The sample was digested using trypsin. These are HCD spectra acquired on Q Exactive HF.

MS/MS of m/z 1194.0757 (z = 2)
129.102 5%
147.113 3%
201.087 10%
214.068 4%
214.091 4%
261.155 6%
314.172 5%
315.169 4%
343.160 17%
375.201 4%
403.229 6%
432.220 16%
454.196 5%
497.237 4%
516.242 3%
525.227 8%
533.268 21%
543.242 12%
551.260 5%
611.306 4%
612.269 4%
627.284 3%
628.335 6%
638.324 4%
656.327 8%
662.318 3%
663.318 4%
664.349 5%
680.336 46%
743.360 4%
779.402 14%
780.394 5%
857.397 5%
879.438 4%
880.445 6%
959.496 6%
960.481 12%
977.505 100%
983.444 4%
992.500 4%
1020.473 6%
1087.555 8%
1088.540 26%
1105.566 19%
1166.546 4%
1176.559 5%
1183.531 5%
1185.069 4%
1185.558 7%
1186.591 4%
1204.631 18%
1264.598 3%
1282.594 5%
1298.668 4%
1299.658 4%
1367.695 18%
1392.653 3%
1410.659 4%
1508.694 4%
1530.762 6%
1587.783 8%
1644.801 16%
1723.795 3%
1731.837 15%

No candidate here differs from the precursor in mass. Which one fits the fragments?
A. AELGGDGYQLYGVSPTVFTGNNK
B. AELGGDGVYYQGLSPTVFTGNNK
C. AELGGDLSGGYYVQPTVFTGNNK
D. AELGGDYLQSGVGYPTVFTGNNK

Select C (AELGGDLSGGYYVQPTVFTGNNK). Ion types: b and y; matched: 13 for A, 13 for B, 26 for C and 13 for D.

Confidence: 0.99
Peaks accounted for: [(147.113, "y1"), (261.155, "y2"), (375.201, "y3"), (432.220, "y4"), (533.268, "y5"), (680.336, "y6"), (779.402, "y7"), (880.445, "y8"), (977.505, "y9"), (1105.566, "y10"), (1204.631, "y11"), (1367.695, "y12"), (1530.762, "y13"), (1587.783, "y14"), (1644.801, "y15"), (1731.837, "y16"), (201.087, "b2"), (314.172, "b3"), (543.242, "b6"), (656.327, "b7"), (743.360, "b8"), (857.397, "b10"), (1020.473, "b11"), (1183.531, "b12"), (1282.594, "b13"), (1410.659, "b14"), (129.102, "y1-H2O"), (516.242, "y5-NH3"), (662.318, "y6-H2O"), (663.318, "y6-NH3"), (959.496, "y9-H2O"), (960.481, "y9-NH3"), (1087.555, "y10-H2O"), (1088.540, "y10-NH3"), (525.227, "b6-H2O"), (638.324, "b7-H2O"), (1264.598, "b13-H2O"), (1392.653, "b14-H2O"), (628.335, "a7"), (1185.069, "parent-H2O(2+)"), (1185.558, "parent-NH3(2+)"), (315.169, "int LSGG"), (343.160, "int LGGD")]